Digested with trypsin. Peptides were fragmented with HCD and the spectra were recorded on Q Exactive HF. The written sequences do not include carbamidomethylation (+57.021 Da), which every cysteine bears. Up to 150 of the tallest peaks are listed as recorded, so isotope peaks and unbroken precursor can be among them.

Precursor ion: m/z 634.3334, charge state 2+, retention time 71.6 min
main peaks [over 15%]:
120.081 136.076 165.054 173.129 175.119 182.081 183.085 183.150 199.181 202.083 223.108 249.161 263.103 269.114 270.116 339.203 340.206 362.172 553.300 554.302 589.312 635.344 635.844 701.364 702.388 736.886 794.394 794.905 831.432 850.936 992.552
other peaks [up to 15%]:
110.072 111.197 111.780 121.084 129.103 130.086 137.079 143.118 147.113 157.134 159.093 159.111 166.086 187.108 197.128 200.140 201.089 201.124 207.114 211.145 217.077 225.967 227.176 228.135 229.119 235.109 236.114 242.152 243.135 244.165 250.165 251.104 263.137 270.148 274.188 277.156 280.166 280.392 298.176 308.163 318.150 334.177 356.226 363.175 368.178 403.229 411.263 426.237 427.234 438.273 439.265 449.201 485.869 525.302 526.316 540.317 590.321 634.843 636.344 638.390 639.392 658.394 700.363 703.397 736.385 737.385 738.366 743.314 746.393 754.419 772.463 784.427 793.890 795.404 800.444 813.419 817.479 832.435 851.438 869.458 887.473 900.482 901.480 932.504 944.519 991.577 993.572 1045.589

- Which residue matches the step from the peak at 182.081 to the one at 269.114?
  The spacing of 87.033 matches serine (S), whose residue mass is 87.032.

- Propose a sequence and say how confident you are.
  LSPIQVDFVSY, near certain, 99%

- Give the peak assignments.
  269.114 y2, 182.081 y1, 136.076 immonium Y, 120.081 immonium F, 339.203 int PIQ, 270.116 y2 iso1, 362.172 int VDF, 183.085 y1 iso1, 553.300 int PIQVD, 173.129 a2, 201.124 b2, 736.385 b7-NH3, 438.273 int PIQV, 737.385 b7-NH3 iso1, 426.237 int SPIQ, 363.175 int VDF iso1, 298.176 b3, 411.263 b4, 700.363 int PIQVDF, 137.079 immonium Y iso1, 251.104 y2-H2O, 280.166 b3-H2O, 900.482 b8, 449.201 int DFVS, 334.177 int FVS, 368.178 y3, 638.390 b6, 121.084 immonium F iso1

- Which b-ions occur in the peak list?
  b2, b3, b4, b6 and b8.

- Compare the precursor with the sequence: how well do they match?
  The theoretical m/z is 634.3321, which gives an error of +2.1 ppm.